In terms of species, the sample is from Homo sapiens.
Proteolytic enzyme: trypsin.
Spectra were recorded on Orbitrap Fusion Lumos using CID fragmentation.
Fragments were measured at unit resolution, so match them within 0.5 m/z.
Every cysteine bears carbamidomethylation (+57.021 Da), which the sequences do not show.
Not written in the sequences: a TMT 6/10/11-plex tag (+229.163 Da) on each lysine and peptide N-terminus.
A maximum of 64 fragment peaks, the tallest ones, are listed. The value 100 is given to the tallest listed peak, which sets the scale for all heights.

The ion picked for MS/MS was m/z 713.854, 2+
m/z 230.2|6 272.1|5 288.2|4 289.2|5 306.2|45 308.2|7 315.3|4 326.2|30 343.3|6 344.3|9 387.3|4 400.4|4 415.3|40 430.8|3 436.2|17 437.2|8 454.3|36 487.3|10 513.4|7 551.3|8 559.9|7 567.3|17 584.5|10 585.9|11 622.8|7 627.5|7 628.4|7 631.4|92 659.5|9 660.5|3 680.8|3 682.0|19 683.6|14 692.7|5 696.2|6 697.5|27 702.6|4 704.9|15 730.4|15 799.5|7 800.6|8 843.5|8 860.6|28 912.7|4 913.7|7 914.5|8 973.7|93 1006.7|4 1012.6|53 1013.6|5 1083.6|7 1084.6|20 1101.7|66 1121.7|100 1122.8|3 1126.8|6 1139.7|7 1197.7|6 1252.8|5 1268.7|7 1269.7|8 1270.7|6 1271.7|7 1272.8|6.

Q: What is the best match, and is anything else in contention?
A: NAPGQYIQCF [99%]

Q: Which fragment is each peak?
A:
ion	m/z
y2	326.2
y3	454.3
y4	567.3
y5	730.4
y8	1012.6
b1	344.3
b2	415.3
b5	697.5
b6	860.6
b7	973.7
b8	1101.7
y2-18	308.2
y3-18	436.2
b4-18	551.3
b6-17	843.5
b8-17	1084.6
a2	387.3
p-18^2+	704.9
y8 13C	1013.6

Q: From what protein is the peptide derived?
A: Dedicator of cytokinesis protein 2 (DOCK2, Q92608), residues 1400 to 1409.

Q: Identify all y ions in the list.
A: y2, y3, y4, y5 and y8.